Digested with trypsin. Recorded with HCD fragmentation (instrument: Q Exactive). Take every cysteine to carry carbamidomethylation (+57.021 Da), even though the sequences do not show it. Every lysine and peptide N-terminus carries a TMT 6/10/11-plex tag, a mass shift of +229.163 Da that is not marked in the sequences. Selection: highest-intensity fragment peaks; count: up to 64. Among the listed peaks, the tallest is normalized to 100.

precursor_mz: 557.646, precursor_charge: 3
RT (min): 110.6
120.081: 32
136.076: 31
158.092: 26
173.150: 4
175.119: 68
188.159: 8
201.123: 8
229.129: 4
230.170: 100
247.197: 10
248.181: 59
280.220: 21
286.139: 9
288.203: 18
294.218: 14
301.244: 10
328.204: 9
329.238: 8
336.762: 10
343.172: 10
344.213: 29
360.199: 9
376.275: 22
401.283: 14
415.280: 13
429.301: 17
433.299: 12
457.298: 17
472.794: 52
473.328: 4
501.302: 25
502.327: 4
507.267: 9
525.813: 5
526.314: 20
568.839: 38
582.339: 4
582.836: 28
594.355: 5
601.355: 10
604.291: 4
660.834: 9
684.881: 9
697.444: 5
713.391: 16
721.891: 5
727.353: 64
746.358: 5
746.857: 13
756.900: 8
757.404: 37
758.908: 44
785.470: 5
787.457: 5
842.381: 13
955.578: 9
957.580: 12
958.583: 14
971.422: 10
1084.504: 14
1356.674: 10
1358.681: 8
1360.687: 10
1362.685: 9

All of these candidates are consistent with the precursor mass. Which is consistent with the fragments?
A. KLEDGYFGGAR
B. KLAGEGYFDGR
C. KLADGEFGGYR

A, which is KLEDGYFGGAR. Matched b and y ions stand at 14 for A, 4 for B and 4 for C.

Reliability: almost certain, 99%
Peak annotations:
120.081: imm F
136.076: imm Y
158.092: y_1-NH3
175.119: y_1
229.129: y_2-NH3
230.170: cleaved tag
294.218: b_1++
343.172: y_4-NH3
360.199: y_4
415.280: b_3++
472.794: b_4++
501.302: b_5++
507.267: y_5
582.836: b_6++
684.881: b_8++
713.391: b_9++
727.353: y_7
842.381: y_8
971.422: y_9
1084.504: y_10